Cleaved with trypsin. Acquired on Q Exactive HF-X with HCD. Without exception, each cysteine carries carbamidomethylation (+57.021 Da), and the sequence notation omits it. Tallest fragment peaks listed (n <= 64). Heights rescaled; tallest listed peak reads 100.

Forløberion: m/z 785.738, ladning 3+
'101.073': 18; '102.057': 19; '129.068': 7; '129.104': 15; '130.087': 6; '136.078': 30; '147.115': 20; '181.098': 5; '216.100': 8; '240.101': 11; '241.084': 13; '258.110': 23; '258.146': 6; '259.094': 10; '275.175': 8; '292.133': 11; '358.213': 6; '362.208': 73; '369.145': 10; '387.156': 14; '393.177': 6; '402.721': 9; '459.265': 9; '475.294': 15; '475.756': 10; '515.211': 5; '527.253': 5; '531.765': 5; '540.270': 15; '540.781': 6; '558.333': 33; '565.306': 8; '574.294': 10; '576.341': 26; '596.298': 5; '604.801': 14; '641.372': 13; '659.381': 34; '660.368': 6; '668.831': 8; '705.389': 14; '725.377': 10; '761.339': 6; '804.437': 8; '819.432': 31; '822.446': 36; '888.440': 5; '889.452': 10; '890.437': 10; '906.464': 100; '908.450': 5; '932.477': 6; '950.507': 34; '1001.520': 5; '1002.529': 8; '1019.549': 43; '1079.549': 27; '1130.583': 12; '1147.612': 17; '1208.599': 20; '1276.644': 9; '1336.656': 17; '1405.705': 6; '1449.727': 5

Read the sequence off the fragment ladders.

Precursor m/z = 785.738, charge = 3+, neutral mass = 2354.192 Da.

y series, reading in from the C-terminus, initial value water plus a proton (19.018):
y1 147.115: +128.097 = K
y2 275.175: +128.060 = Q
y3 362.208: +87.033 = S
y4 475.294: +113.086 = L/I
y5 576.341: +101.047 = T
y6 705.389: +129.048 = E
y7 819.432: +114.043 = N
y8 906.464: +87.032 = S
y9 1019.549: +113.085 = L/I
y10 1147.612: +128.063 = Q
y11 1276.644: +129.032 = E
y12 1405.705: +129.061 = E
Taking the last y ion from MH+ leaves 949.49 = an open gap

b-ion ladder, read starting at the N-terminus, from a single proton (1.007):
b? 358.213: +357.206 = an open gap
b? 459.265: +101.052 = T
b? 558.333: +99.068 = V
b? 659.381: +101.048 = T
b? 822.446: +163.065 = Y
b? 950.507: +128.061 = Q
b? 1079.549: +129.042 = E
b? 1208.599: +129.050 = E
b? 1336.656: +128.057 = Q

These singly charged ions give only part of the sequence: [gap 357.206]TVTYQEEQLSNETLSQK. Each L may be isoleucine.

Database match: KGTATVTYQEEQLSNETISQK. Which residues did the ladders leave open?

357.206 Da is KGTA, whose residues add up to 357.201.
Calculated mass 2354.160 Da; observed 2354.192 Da.

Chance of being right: 0.99
Peak annotations: Imm-Q = 101.073, Imm-E = 102.057, y1-H2O = 129.104, y1-NH3 = 130.087, Imm-Y = 136.078, y1 = 147.115, int(SQ) = 216.100, int(QE-H2O) = 240.101, int(EE-H2O) = 241.084, int(QE) = 258.110, y2-NH3 = 258.146, int(EE) = 259.094, y2 = 275.175, int(YQ) = 292.133, b4 = 358.213, y3 = 362.208, int(QEE-H2O) = 369.145, int(QEE) = 387.156, b8-H2O^2 = 402.721, b5 = 459.265, y4 = 475.294, b9^2 = 475.756, b10-NH3^2 = 531.765, b6 = 558.333, y10-H2O^2 = 565.306, y5 = 576.341, b11^2 = 604.801, b7-H2O = 641.372, b7 = 659.381, b12^2 = 668.831, y6 = 705.389, b13^2 = 725.377, b8-H2O = 804.437, y7 = 819.432, b8 = 822.446, b16^2 = 890.437, y8 = 906.464, b9 = 950.507, y9-NH3 = 1002.529, y9 = 1019.549, b10 = 1079.549, y10-NH3 = 1130.583, y10 = 1147.612, b11 = 1208.599, y11 = 1276.644, b12 = 1336.656, y12 = 1405.705